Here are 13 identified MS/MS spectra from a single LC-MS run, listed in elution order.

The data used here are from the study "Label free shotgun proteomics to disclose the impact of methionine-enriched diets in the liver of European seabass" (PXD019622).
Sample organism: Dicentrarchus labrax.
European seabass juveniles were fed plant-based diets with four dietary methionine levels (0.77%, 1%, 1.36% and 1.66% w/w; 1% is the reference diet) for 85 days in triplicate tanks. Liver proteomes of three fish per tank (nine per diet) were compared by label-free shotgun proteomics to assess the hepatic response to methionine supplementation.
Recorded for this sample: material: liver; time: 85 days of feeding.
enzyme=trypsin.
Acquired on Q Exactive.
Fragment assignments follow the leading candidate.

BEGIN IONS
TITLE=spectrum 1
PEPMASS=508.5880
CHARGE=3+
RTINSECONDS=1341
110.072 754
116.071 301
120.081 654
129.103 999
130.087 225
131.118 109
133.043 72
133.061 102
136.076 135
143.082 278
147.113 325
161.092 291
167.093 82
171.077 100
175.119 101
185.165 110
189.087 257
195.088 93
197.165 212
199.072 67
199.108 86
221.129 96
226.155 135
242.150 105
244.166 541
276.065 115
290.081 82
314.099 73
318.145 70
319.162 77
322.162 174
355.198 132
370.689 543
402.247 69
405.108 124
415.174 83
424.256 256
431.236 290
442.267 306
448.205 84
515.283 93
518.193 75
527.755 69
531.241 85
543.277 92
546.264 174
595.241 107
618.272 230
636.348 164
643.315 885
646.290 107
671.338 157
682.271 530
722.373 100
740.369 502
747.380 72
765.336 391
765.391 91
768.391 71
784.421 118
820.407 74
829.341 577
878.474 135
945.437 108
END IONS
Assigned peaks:
110.07,Imm-H
129.10,y1-H2O
130.09,y1-NH3
133.04,Imm-C(cam)
147.11,y1
226.16,y2-H2O
244.17,y2
405.11,internal DC[+57.0215]E
424.26,y4-H2O
442.27,y4
518.19,internal IDC[+57.0215]E
636.35,y6
646.29,b5
747.38,y7-H2O
765.39,y7
878.47,y8
945.44,b8
Hits:
1. KIDC[+57.0215]ELEGHPTPK (99%)
Modified residues: carbamidomethylation on C4
Chemical formula: C65H106N18O22S
Calculated monoisotopic mass: 1522.7450 Da
Mass error: -1.8 ppm
Bonds covered: 7 of 12
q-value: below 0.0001
From protein: Transketolase (tktb, A0A8C4HB22)

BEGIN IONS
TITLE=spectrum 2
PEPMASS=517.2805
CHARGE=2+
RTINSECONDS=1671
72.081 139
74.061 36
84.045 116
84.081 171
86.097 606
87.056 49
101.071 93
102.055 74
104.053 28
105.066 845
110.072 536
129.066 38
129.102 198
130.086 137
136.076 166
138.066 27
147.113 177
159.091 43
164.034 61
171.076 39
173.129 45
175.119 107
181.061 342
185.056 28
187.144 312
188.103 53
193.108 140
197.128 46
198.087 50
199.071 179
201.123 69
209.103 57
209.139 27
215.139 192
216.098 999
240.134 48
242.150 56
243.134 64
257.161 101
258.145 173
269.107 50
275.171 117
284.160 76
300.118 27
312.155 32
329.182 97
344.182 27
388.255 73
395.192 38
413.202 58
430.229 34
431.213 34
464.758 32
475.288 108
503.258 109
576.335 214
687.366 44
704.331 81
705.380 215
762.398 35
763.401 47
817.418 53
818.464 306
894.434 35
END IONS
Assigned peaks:
74.06,Imm-T
84.05,Imm-E-H2O
84.08,Imm-K-NH3
86.10,Imm-L/I
101.07,Imm-Q
102.06,Imm-E
129.10,y1-H2O
130.09,y1-NH3
147.11,y1
173.13,internal SL-CO
188.10,a2
198.09,b2-H2O
199.07,b2-NH3
201.12,internal SL
215.14,internal LE-CO
216.10,b2
242.15,internal QL
243.13,internal LE
257.16,y2-H2O
258.15,y2-NH3
275.17,y2
312.16,b3-NH3
329.18,b3
344.18,internal LET
388.26,y3
430.23,internal TSLQ
431.21,internal LETS
464.76,y8-H2O++
475.29,y4
576.34,y5
687.37,y6-H2O
705.38,y6
818.46,y7
Hits:
1. SQLETSLQK (99%)
Modified residues: none
Chemical formula: C43H76N12O17
Calculated monoisotopic mass: 1032.5451 Da
Mass error: +1.3 ppm
Bonds covered: 7 of 8
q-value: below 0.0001
From protein: Aldo-keto reductase family 7, member A3 (aflatoxin aldehyde reductase) (akr7a3, A0A8P4GHN6)

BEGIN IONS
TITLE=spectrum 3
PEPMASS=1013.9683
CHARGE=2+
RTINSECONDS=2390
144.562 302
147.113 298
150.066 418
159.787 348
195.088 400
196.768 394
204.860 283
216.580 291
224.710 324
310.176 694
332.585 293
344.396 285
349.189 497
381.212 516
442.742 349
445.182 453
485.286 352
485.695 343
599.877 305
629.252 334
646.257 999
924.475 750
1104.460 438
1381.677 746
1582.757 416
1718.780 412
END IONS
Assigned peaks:
147.11,y1
195.09,internal HG
310.18,y2
381.21,y3
445.18,b4
646.26,b7
924.48,y9
1381.68,y13
1582.76,y16
Hits:
1. GSYHGGSPQTMGLTSNAAYK (90%)
Modified residues: none
Chemical formula: C86H131N25O30S
Calculated monoisotopic mass: 2025.9214 Da
Mass error: +0.3 ppm
Bonds covered: 6 of 19
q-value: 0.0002
From protein: Alanine--glyoxylate aminotransferase 2, mitochondrial (LOC127370292, A0A8C4HAX1)

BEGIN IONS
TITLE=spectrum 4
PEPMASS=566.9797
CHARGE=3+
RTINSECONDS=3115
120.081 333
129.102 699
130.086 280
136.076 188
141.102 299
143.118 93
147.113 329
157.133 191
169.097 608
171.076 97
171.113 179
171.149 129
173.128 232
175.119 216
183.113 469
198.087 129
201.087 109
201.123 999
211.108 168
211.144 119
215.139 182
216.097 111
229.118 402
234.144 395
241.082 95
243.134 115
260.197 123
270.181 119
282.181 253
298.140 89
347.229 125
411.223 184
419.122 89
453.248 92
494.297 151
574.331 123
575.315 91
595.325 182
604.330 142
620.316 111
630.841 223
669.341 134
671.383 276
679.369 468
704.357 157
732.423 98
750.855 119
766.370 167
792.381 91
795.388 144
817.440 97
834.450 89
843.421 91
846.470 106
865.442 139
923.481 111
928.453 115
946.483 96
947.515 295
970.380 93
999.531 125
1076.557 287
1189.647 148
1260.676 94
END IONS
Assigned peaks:
129.10,y1-H2O
130.09,y1-NH3
147.11,y1
201.12,a2
211.11,b2-H2O
229.12,b2
234.14,y2
282.18,internal LPA
347.23,y3
411.22,internal PALE
453.25,y12+++
595.33,y10++
604.33,y5
630.84,y11++
679.37,y12++
732.42,y6
846.47,y7
947.52,y8
1076.56,y9
1189.65,y10
1260.68,y11
Hits:
1. EVLPALETNKEQISK (99%)
Modified residues: none
Chemical formula: C74H127N19O26
Calculated monoisotopic mass: 1697.9200 Da
Mass error: -1.6 ppm
Bonds covered: 12 of 14
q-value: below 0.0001
From protein: Prefoldin subunit 2 (A0A8C4F3T1)

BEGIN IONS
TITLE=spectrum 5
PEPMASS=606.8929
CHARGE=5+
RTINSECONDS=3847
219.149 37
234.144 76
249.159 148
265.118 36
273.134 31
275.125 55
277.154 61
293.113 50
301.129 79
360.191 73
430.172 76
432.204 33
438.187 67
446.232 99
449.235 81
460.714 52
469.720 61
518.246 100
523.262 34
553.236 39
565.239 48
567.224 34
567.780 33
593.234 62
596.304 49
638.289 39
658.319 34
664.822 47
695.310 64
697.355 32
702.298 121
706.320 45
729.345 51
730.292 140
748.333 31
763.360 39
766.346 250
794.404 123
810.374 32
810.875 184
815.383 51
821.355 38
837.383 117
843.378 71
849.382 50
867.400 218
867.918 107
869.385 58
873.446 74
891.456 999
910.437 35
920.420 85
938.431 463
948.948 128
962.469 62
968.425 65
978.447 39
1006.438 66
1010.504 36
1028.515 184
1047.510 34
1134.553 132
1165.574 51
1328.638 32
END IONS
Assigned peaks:
234.14,y2
249.16,internal YL-CO
265.12,internal YE-CO
273.13,internal YH-CO
275.13,internal HH
277.15,internal YL
293.11,internal YE
301.13,internal YH
360.19,internal PVY
430.17,internal EYH
432.20,y4-NH3
438.19,internal YHH
446.23,y8++
449.24,y4
460.71,b10-H2O++
469.72,b10++
518.25,b11++
523.26,b5
567.78,b12++
593.23,internal YEYH
596.30,y5
658.32,internal PPTFSQ
664.82,y11++
697.36,y6
729.35,y12++
794.40,y7
810.37,b8
810.88,y13++
849.38,b9-H2O
867.40,b9
873.45,y8-H2O
891.46,y8
910.44,a10
920.42,b10-H2O
938.43,b10
948.95,y15++
1010.50,y9-H2O
1028.52,y9
1134.55,b12
1165.57,y10
1328.64,y11
Hits:
1. TANVHTDAGAPVYLYEYHHPPTFSQSK (99%)
Modified residues: none
Chemical formula: C138H196N36O42
Calculated monoisotopic mass: 3029.4308 Da
Mass error: -0.9 ppm
Bonds covered: 17 of 26
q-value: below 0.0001
From protein: Carboxylesterase 2b (ces2b, A0A8P4GEB0)

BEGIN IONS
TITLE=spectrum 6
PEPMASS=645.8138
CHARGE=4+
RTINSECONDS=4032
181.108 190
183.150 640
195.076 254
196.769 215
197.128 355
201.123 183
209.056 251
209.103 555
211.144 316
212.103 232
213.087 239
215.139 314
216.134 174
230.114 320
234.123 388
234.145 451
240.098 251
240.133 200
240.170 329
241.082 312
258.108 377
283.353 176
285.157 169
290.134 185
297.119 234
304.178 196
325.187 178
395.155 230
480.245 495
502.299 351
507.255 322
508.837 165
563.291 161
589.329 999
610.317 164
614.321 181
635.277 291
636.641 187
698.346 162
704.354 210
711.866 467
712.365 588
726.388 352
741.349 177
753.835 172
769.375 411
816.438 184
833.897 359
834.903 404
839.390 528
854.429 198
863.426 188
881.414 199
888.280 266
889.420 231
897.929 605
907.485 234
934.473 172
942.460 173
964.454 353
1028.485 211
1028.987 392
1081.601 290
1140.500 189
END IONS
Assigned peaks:
230.11,a2
240.10,b2-H2O
241.08,b2-NH3
258.11,b2
297.12,b3-H2O
325.19,internal PIN
395.16,b4-NH3
502.30,y4
507.26,b5-H2O
589.33,y5
711.87,y12++
712.37,y12++ iso1
726.39,y6
769.38,y13++
833.90,y14++
839.39,b15-NH3++
889.42,y15-NH3++
897.93,y15++
1028.49,y17++
1028.99,y17++ iso1
1140.50,b10-H2O
Hits:
1. QEGPINFQEDVRPSPC[+57.0215]HSLVDR (90%)
Modified residues: carbamidomethylation on C16
Chemical formula: C109H170N34O37S
Calculated monoisotopic mass: 2579.2187 Da
Mass error: +2.9 ppm
Bonds covered: 9 of 21
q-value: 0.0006

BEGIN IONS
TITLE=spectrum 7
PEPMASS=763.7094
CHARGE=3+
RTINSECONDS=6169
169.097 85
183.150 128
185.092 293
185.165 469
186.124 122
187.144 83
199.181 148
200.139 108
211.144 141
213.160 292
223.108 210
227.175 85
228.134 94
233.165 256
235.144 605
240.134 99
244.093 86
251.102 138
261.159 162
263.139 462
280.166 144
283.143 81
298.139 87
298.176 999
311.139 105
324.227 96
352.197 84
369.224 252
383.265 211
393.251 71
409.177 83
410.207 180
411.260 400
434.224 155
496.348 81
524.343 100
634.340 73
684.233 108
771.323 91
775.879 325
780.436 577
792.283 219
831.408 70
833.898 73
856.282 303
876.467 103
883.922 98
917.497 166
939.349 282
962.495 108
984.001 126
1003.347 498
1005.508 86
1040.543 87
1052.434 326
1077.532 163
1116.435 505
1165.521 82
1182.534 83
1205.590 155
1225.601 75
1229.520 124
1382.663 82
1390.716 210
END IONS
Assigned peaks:
235.14,a2
263.14,b2
280.17,internal PSL-H2O
298.18,internal PSL
352.20,y3-NH3
369.22,y3
410.21,b3
775.88,y14++
780.44,y7
883.92,y16++
917.50,y8
1077.53,y9
1382.66,y12
Hits:
1. VYFITDPAGTFC[+57.0215]HPSLNPPR (90%)
Modified residues: carbamidomethylation on C12
Chemical formula: C105H153N27O29S
Calculated monoisotopic mass: 2288.1048 Da
Mass error: +0.7 ppm
Bonds covered: 9 of 19
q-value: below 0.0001

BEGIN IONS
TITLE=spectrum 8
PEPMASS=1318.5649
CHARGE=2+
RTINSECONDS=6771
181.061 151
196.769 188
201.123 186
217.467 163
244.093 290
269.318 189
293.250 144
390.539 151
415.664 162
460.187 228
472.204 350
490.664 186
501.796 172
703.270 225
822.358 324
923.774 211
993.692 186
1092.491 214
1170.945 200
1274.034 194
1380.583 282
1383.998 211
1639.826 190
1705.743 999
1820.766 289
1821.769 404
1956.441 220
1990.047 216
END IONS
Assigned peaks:
201.12,a2
244.09,internal NE
460.19,internal C[+57.0215]ALD
472.20,b4
703.27,b6
822.36,y6
1092.49,y9
1380.58,y11
1705.74,y14
1820.77,y15
1821.77,y15 iso1
Hits:
1. DINEC[+57.0215]ALDPDIC[+57.0215]QNGVC[+57.0215]ENMLR (90%)
Modified residues: carbamidomethylation on C5, carbamidomethylation on C12 and carbamidomethylation on C17
Chemical formula: C104H170N32O40S4
Calculated monoisotopic mass: 2635.1135 Da
Mass error: +0.7 ppm
Bonds covered: 7 of 21
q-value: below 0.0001
From protein: Fibrillin-1 (fbn1, A0A8P4KN02)

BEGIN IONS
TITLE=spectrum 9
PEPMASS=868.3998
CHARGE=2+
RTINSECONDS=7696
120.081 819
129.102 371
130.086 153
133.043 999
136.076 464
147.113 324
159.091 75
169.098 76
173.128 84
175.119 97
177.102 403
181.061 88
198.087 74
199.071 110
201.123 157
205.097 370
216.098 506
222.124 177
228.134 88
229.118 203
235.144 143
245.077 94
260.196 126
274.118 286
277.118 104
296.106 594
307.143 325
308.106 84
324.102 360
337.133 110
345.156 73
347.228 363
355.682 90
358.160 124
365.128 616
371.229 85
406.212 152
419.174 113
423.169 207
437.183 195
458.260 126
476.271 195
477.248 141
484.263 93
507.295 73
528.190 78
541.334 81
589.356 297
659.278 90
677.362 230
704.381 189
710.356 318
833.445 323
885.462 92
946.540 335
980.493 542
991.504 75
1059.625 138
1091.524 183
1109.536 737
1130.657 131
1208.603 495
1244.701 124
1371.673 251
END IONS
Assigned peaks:
120.08,Imm-F
129.10,y1-H2O
130.09,y1-NH3
133.04,Imm-C(cam)
136.08,Imm-Y
147.11,y1
173.13,internal SL-CO
177.10,a2
201.12,internal SL
205.10,b2
229.12,internal VE
245.08,internal ED
260.20,y2
277.12,internal EF
296.11,internal C[+57.0215]Y-CO
308.11,internal FC[+57.0215]
324.10,internal C[+57.0215]Y
337.13,a3
347.23,y3
358.16,internal EDL
365.13,b3
423.17,internal C[+57.0215]YV
458.26,y4-H2O
476.27,y4
528.19,b4
589.36,y5
704.38,y6
980.49,y8
1091.52,y9-H2O
1109.54,y9
1208.60,y10
1371.67,y11
Hits:
1. GFC[+57.0215]YVEFEDLESLK (99%)
Modified residues: carbamidomethylation on C3
Chemical formula: C79H114N16O26S
Calculated monoisotopic mass: 1734.7811 Da
Mass error: +2.3 ppm
Bonds covered: 11 of 13
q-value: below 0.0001
Probably co-isolated: SQFGANAILGVSLAVC[+57.0215]K (2+, m/z 867.96): b2 216.10, y2 307.14, y3 406.21, y4 477.25, y6 677.36, y9 946.54, y10 1059.63, y11 1130.66, y12 1244.70

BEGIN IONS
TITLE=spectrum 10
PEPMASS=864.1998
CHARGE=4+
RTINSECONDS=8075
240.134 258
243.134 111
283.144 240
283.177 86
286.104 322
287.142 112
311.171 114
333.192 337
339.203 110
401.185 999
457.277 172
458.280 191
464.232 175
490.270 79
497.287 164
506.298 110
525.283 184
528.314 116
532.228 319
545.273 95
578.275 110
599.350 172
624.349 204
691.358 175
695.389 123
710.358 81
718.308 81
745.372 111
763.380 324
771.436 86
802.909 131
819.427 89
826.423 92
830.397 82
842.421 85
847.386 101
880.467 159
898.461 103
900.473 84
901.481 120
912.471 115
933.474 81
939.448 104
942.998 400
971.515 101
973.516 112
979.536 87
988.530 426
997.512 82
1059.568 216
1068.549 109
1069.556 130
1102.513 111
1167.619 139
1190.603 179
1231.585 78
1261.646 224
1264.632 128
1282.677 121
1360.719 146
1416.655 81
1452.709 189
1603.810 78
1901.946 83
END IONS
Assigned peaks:
339.20,internal PALG
506.30,y4
525.28,internal PALGW
624.35,internal PALGWV
763.38,y6
943.00,y17++
988.53,y8
997.51,b9
1059.57,y9
1068.55,b10
1069.56,b10 iso1
1167.62,b11
1190.60,y10
1261.65,y11
1360.72,y12
1452.71,b14-H2O
1603.81,y14
Hits:
1. TSPLFNHLSAVSESVPALGWVAMAPKPC[+57.0215]PYVK (90%)
Modified residues: carbamidomethylation on C28
Chemical formula: C159H245N39O43S2
Calculated monoisotopic mass: 3452.7625 Da
Mass error: +2.2 ppm
Bonds covered: 12 of 31
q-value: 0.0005
From protein: C-CAP/cofactor C-like domain-containing protein (cap1, A0A8C4HAL0)

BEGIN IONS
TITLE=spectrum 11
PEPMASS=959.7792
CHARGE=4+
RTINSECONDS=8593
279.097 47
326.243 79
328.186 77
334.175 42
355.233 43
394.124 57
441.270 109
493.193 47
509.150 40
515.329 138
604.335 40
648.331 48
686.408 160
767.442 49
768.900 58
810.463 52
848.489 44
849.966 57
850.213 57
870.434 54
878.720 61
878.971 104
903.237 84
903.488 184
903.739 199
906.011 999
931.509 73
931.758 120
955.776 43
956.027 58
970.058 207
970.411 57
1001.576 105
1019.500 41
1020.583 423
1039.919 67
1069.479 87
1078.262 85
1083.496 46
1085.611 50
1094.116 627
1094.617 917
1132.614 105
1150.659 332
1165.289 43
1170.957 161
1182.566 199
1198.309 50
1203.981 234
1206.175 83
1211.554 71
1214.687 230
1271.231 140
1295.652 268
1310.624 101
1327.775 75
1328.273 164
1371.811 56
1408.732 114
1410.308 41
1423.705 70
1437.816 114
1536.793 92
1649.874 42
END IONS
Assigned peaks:
279.10,internal DY
326.24,b3
328.19,internal LVD
334.18,internal GYL
355.23,internal LLQ
394.12,internal DYD
441.27,b4
493.19,internal VDYD
509.15,internal DYDD
515.33,y4
604.34,b5
648.33,b11++
686.41,y11++
767.44,y19+++
768.90,b13++
903.24,y30++++
903.49,y30++++ iso1
903.74,y30++++ iso2
906.01,y15++
931.51,y31++++
931.76,y31++++ iso1
970.06,y16++
1001.58,y25+++
1019.50,b9
1020.58,y17++
1039.92,y26+++
1078.26,y27+++
1085.61,y18-NH3++
1094.12,y18++
1094.62,y18++ iso1
1132.61,y28+++
1150.66,y19++
1170.96,y29+++
1182.57,b10
1203.98,y30+++
1206.18,y20-NH3++
1214.69,y20++
1271.23,y21++
1295.65,b11
1327.78,y22++
1328.27,y22++ iso1
1371.81,y11
1408.73,b12
1437.82,y24++
1536.79,b13
1649.87,b14
Hits:
1. ILVDYDDKGYLLQIFTKPVQDRPTLFLEVIQR (99%)
Modified residues: none
Chemical formula: C179H283N43O50
Calculated monoisotopic mass: 3835.0924 Da
Mass error: -1.2 ppm
Bonds covered: 19 of 31
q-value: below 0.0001
From protein: 4-hydroxyphenylpyruvate dioxygenase (hpda, A0A8C4GVK9)

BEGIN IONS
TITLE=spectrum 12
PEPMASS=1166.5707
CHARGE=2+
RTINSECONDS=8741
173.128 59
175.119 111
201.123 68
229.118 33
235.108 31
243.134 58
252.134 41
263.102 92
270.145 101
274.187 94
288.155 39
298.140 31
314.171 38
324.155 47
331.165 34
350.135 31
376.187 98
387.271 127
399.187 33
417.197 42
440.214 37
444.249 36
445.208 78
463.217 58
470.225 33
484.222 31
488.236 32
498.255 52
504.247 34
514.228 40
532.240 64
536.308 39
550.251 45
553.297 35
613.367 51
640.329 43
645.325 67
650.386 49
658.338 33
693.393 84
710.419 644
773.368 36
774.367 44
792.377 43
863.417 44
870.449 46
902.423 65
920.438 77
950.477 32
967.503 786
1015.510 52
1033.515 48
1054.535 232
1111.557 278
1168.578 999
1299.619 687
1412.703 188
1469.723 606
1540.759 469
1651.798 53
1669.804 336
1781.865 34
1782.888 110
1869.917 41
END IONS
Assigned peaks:
173.13,internal LS-CO
175.12,y1
201.12,internal LS
229.12,internal DL
235.11,a2
243.13,internal LE
263.10,b2
270.15,internal LSS-H2O
274.19,y2
288.16,internal LSS
314.17,internal LEA
324.16,internal PPE
376.19,b3
387.27,y3
417.20,internal SSLE
445.21,b4-H2O
463.22,b4
532.24,b5-H2O
536.31,internal PPEIV
550.25,b5
613.37,y5
645.33,b6-H2O
693.39,y6-NH3
710.42,y6
774.37,b7-H2O
792.38,b7
863.42,b8
870.45,y7
902.42,b9-H2O
920.44,b9
950.48,y8-NH3
967.50,y8
1015.51,b10-H2O
1033.52,b10
1054.54,y9
1111.56,y10
1168.58,y11
1299.62,y12
1412.70,y13
1469.72,y14
1540.76,y15
1651.80,y16-H2O
1669.80,y16
1782.89,y17
1869.92,y18
Hits:
1. FDLSSLEAGLMGGSPC[+57.0215]PPEIVR (99%)
Modified residues: carbamidomethylation on C16
Chemical formula: C101H162N26O33S2
Calculated monoisotopic mass: 2331.1239 Da
Mass error: +1.3 ppm
Bonds covered: 19 of 21
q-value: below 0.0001
From protein: Medium-chain acyl-CoA ligase ACSF2, mitochondrial (LOC127356503, A0A8C4HW17)

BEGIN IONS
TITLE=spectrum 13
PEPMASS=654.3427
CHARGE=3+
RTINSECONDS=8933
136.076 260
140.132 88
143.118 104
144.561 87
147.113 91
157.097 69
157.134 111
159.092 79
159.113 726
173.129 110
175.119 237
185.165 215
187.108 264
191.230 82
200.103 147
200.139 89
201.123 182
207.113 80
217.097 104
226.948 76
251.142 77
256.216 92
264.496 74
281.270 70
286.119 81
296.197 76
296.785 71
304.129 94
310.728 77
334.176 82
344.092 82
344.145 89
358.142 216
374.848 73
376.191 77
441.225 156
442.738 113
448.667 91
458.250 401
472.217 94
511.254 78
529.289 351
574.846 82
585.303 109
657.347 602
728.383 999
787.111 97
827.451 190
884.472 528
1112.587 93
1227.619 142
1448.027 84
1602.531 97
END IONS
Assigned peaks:
157.10,internal GV
159.09,Imm-W
159.11,a2
173.13,internal SI-CO
175.12,y1
187.11,b2
200.10,internal AQ
201.12,internal SI
334.18,b3
344.15,internal LDD
441.23,y3-NH3
442.74,y8++
458.25,y3
529.29,y4
657.35,y5
728.38,y6
827.45,y7
884.47,y8
1112.59,y10
1227.62,y11
Hits:
1. SVFSSILDDLGVAQAPWR (99%)
Modified residues: none
Chemical formula: C89H137N23O27
Calculated monoisotopic mass: 1960.0054 Da
Mass error: +0.4 ppm
Bonds covered: 11 of 17
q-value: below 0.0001
From protein: Carbamoyl-phosphate synthase [ammonia], mitochondrial (cps1, A0A8C4GJF9)